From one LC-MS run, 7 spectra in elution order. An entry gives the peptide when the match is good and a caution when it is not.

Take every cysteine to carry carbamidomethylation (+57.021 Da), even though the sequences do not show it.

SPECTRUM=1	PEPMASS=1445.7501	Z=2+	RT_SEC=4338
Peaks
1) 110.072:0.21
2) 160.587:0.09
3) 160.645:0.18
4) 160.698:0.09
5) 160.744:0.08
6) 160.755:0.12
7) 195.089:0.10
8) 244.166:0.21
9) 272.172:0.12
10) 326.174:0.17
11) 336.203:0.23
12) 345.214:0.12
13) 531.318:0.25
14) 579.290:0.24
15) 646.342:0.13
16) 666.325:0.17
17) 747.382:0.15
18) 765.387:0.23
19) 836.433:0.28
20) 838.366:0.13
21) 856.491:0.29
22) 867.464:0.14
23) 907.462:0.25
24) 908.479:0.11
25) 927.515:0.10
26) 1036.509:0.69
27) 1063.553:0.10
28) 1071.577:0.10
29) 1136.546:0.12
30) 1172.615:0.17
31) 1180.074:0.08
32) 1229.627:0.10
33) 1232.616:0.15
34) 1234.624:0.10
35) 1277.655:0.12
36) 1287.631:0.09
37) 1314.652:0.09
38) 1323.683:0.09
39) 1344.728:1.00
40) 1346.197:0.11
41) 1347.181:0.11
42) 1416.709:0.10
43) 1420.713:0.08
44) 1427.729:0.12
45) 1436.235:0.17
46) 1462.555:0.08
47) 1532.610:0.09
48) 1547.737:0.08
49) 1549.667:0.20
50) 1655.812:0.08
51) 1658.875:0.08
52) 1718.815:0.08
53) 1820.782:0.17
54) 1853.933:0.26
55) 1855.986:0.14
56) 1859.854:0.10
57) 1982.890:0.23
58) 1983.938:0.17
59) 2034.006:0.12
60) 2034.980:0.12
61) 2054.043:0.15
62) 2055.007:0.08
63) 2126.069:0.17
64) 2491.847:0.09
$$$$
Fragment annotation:
y2: 244.166
y3: 345.214
y5: 531.318
y6: 646.342
y8: 856.491
y9: 927.515
y11: 1071.577
y12: 1172.615
y13: 1287.631
y14: 1416.709
y20: 2054.043
y26²⁺: 1277.655
y27²⁺: 1346.197
b3: 336.203
b6: 579.290
b7: 666.325
b8: 765.387
b9: 836.433
b10: 907.462
b11: 1036.509
b13: 1232.616
b21: 2034.006
b24²⁺: 1180.074
b25²⁺: 1229.627
b27²⁺: 1323.683
b8-H2O: 747.382
b27-H2O²⁺: 1314.652
parent-H2O²⁺: 1436.235
internal-HG: 195.089
internal-EPV: 326.174
imm(H): 110.072
Matches:
* VVHGGESVAAEPVLKEDTGSAPIDVSTPK via the M+1 peak (confidence 0.99)

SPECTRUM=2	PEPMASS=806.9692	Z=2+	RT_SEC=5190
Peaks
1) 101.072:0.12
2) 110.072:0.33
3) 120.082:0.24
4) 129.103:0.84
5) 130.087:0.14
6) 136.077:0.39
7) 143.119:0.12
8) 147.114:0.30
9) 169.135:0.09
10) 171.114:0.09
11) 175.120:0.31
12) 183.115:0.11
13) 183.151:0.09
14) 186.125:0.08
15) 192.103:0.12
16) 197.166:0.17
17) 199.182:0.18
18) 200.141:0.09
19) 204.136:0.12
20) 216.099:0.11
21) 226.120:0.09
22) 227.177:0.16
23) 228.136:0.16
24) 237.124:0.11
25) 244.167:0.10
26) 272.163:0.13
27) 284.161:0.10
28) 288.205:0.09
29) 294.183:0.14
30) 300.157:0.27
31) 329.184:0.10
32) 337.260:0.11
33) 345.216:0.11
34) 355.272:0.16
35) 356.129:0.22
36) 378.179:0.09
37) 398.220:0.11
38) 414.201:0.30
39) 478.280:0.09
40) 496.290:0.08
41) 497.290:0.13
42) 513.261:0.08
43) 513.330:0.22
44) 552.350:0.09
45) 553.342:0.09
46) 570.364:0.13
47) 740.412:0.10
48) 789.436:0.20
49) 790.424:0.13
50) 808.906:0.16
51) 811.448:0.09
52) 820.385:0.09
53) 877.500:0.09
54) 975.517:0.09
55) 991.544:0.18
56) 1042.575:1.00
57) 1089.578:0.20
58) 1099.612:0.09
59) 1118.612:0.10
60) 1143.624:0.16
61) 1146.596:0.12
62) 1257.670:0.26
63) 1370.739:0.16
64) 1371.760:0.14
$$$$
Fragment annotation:
y1: 175.120
y6: 789.436
y9: 1042.575
y10: 1143.624
y11: 1257.670
b3: 355.272
b5: 570.364
b10: 1099.612
y4-NH3: 496.290
b3-H2O: 337.260
b5-H2O: 552.350
b5-NH3: 553.342
internal-INT: 329.184
imm(Q): 101.072
imm(F): 120.082
Matches:
* KLINTPGVFEPLQR via the M+1 peak (confidence 0.98)

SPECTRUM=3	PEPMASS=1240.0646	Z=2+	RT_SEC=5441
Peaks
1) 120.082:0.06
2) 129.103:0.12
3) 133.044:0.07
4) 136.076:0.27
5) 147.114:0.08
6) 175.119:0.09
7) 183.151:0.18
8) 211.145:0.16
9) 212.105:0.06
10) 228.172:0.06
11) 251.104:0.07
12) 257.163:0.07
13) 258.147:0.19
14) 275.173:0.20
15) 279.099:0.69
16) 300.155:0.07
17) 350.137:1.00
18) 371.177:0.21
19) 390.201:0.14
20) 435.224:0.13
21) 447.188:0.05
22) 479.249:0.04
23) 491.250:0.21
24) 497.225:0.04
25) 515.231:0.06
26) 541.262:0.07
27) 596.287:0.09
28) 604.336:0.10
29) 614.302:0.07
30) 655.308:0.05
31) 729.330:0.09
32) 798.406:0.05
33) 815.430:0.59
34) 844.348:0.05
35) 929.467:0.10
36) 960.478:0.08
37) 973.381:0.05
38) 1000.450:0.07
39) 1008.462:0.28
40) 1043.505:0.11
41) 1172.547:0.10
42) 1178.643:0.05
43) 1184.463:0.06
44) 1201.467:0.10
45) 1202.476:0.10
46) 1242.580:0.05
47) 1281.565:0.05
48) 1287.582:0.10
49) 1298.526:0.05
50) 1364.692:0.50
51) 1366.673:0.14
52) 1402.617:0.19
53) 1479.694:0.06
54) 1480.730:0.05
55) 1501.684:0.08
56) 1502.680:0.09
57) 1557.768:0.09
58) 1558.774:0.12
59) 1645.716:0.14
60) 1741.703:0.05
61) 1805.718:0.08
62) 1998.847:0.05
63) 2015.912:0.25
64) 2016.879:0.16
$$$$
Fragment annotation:
y1: 147.114
y2: 275.173
y3: 390.201
y4: 491.250
y5: 604.336
y7: 815.430
y8: 929.467
y11: 1287.582
y12: 1402.617
y13: 1501.684
y18: 2015.912
y18²⁺: 1008.462
b2: 279.099
b3: 350.137
y1-H2O: 129.103
y2-H2O: 257.163
y2-NH3: 258.147
y7-NH3: 798.406
a2: 251.104
internal-LP-CO: 183.151
internal-LP: 211.145
internal-NP: 212.105
internal-DAL: 300.155
internal-PLC: 371.177
internal-PLCGS: 515.231
internal-PNLTD: 541.262
internal-PLCGSV: 614.302
imm(C(cam)): 133.044
imm(Y): 136.076
y13+i: 1502.680
Matches:
* YDALPLCGSVDDENNPNLTDQK via the M+1 peak (confidence 0.99)

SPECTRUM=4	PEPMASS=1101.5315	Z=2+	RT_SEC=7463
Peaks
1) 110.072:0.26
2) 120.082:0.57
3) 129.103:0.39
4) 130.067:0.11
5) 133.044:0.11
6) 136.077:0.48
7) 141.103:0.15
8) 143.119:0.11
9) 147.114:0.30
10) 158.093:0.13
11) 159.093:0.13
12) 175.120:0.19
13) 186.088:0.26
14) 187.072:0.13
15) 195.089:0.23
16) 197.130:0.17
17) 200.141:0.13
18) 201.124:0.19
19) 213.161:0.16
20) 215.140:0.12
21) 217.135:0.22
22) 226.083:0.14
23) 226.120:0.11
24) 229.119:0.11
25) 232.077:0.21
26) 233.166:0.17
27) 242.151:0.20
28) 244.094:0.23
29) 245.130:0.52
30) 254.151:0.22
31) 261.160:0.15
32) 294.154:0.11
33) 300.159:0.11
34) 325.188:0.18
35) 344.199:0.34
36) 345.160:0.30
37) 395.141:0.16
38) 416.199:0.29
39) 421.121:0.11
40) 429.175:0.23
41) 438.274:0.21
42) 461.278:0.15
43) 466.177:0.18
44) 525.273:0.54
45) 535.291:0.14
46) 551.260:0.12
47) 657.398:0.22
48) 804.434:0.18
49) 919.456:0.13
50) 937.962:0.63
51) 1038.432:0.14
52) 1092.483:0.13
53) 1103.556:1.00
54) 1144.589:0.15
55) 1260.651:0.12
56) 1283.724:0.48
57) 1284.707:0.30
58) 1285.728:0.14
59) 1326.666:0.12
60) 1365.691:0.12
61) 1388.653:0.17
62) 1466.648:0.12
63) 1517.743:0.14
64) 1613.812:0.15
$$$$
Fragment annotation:
y1: 147.114
y4: 461.278
y6: 657.398
y7: 804.434
y8: 919.456
b2: 186.088
b4: 429.175
y1-H2O: 129.103
y11-CH4SO: 1260.651
a2: 158.093
imm(F): 120.082
imm(Y): 136.077
Matches:
* NANEFADLYELDM(ox)PVSNIK via the M+3 peak (confidence 0.80)

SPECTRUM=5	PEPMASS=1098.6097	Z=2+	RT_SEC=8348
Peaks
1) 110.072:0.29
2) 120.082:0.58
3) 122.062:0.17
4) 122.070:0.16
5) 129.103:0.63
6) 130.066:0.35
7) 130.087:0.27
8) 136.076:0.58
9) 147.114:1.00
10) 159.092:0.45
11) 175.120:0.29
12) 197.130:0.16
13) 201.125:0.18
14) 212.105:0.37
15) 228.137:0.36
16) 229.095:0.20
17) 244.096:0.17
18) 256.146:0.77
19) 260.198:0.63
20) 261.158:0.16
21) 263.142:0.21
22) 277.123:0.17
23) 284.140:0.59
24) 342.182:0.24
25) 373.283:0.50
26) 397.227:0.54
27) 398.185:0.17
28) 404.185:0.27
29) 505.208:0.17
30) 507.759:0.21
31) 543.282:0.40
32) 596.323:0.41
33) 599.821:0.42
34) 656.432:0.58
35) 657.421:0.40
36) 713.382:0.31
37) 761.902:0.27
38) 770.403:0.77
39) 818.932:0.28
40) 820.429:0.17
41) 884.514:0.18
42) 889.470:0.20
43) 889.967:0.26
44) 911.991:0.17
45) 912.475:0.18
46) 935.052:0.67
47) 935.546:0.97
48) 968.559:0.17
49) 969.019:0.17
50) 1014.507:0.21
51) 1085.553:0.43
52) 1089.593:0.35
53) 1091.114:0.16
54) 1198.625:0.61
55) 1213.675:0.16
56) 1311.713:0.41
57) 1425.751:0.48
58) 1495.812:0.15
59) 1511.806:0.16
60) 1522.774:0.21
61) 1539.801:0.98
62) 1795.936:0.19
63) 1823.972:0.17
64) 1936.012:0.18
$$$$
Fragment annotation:
y1: 147.114
y2: 260.198
y3: 373.283
y7: 884.514
y16²⁺: 935.052
b2: 212.105
b5: 596.323
b9: 1014.507
b9²⁺: 507.759
b10: 1085.553
b10²⁺: 543.282
b11: 1198.625
b11²⁺: 599.821
b12: 1311.713
b13: 1425.751
b13²⁺: 713.382
b14: 1539.801
b14²⁺: 770.403
b15²⁺: 818.932
b17: 1936.012
y1-H2O: 129.103
y1-NH3: 130.087
b14-NH3: 1522.774
b14-NH3²⁺: 761.902
a14: 1511.806
parent-NH3²⁺: 1089.593
internal-LN: 228.137
internal-NN: 229.095
internal-PW-CO: 256.146
internal-PW: 284.140
internal-LNN: 342.182
internal-PWL: 397.227
internal-NPW: 398.185
imm(Y): 136.076
imm(W): 159.092
y16²⁺+i: 935.546
Matches:
* NPDLRPSYAALLNNPWLIK via the M+1 peak (confidence 0.99)

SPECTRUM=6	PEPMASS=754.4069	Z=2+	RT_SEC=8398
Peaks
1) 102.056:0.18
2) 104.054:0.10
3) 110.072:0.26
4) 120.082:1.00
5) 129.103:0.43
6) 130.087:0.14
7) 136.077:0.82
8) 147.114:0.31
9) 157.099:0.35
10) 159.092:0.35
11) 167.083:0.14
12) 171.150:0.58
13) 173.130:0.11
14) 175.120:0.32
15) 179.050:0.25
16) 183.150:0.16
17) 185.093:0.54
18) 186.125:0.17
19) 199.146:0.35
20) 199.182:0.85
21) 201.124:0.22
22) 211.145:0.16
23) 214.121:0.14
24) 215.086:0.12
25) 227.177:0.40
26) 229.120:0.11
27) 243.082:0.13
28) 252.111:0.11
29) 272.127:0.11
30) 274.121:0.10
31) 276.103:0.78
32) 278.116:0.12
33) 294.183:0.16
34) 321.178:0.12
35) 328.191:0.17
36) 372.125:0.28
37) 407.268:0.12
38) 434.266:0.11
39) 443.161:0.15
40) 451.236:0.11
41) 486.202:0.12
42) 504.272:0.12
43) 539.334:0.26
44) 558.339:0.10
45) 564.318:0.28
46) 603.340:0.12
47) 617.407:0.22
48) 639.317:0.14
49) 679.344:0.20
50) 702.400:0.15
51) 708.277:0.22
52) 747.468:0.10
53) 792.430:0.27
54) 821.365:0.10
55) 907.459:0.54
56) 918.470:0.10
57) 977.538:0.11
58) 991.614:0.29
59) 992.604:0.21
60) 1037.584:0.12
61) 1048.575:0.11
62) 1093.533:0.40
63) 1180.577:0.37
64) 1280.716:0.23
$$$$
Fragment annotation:
y1: 147.114
y4: 504.272
y5: 603.340
y8: 977.538
y9: 1048.575
b2: 199.146
b3: 328.191
y1-H2O: 129.103
y1-NH3: 130.087
a2: 171.150
imm(E): 102.056
imm(M): 104.054
imm(F): 120.082
Matches:
* VVEMANFLVDELK via the M+1 peak (confidence 0.85)

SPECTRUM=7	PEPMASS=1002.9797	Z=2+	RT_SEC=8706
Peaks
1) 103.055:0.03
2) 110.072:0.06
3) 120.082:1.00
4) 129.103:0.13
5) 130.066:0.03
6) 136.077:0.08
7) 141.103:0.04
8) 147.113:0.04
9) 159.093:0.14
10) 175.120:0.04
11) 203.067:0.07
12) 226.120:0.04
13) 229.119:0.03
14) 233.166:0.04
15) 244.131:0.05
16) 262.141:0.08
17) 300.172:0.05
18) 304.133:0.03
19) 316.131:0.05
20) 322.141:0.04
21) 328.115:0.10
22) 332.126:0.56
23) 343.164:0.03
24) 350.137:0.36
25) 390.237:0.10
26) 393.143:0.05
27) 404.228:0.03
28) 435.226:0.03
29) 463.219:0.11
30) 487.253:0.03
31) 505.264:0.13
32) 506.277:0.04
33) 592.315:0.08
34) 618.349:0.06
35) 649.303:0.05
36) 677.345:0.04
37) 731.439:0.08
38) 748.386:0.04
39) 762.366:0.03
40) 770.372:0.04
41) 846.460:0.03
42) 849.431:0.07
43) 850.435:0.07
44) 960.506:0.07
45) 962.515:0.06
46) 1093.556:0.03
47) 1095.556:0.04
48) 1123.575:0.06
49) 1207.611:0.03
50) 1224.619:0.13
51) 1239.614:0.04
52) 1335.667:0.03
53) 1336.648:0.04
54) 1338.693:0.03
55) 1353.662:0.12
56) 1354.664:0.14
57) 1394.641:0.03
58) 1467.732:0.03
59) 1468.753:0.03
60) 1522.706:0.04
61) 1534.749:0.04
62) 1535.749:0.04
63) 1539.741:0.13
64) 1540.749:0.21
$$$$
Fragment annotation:
y1: 147.113
y2: 262.141
y3: 390.237
y4: 505.264
y5: 618.349
y6: 731.439
y7: 846.460
y8: 960.506
y9: 1123.575
y10: 1224.619
y11: 1353.662
y12: 1539.741
y12²⁺: 770.372
b2: 203.067
b3: 350.137
b4: 463.219
b5: 649.303
y1-H2O: 129.103
y2-H2O: 244.131
y4-H2O: 487.253
y12-NH3: 1522.706
b3-H2O: 332.126
a3: 322.141
a4: 435.226
internal-DL: 229.119
internal-IW: 300.172
internal-WE: 316.131
internal-NDL: 343.164
internal-YND: 393.143
imm(F): 120.082
imm(Y): 136.077
imm(W): 159.093
y11+i: 1354.664
y12+i: 1540.749
Matches:
* DSFIWETYNDLIDKDK via the M+3 peak (confidence 0.99)

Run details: The specimen is from Candida albicans. Recorded for this sample: material: isolated mitochondria; extract: FASP trypsin digest. Peptides were generated by digestion with trypsin. Fragment spectra were generated by HCD and measured on LTQ Orbitrap Elite.